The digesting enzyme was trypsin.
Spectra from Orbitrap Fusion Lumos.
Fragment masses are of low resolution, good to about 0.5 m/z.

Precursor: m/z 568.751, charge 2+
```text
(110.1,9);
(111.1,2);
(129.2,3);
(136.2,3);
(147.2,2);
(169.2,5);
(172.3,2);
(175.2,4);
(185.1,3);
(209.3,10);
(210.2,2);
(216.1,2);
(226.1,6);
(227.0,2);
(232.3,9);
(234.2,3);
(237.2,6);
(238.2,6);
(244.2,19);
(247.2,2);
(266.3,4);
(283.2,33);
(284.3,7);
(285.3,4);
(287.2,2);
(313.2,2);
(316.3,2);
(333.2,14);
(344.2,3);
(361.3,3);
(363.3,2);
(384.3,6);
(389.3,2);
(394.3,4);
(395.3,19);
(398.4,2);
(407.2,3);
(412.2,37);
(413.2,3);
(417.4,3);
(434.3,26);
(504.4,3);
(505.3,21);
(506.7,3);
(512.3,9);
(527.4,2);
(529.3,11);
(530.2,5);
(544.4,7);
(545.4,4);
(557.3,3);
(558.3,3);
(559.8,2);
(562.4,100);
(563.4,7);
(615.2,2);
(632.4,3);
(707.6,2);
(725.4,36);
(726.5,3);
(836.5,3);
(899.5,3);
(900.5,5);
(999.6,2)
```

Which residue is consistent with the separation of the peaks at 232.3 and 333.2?
The gap amounts to 100.9; the matching residue is threonine (T) at residue mass 101.0.

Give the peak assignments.
136.2,imm Y
169.2,b2
175.2,y1
232.3,y2
244.2,y5-H2O++
266.3,b3-NH3
283.2,b3
316.3,y3-NH3
333.2,y3
384.3,a4
394.3,b4-H2O
395.3,b4-NH3
412.2,b4
413.2,b4 isotope
417.4,y4-NH3
434.3,y4
505.3,y5
544.4,y6-H2O
557.3,b5-H2O
559.8,p-H2O++
562.4,y6
563.4,y6 isotope
615.2,b6-NH3
632.4,b6
725.4,y7
726.5,y7 isotope
836.5,y8-H2O

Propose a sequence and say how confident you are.
[Gln->pyro-Glu]-QGNEYGATTGR - 0.99

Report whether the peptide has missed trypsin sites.
No missed sites.

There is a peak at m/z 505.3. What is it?
The peak at m/z 505.3 is assigned to y5, which represents the last 5 residues (ATTGR), charge 1+.

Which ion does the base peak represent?
Ion: y6. m/z: 562.4. Corresponds to the last 6 residues (GATTGR), charge 1+.

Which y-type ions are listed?
y1, y2, y3, y4, y5, y6 and y7.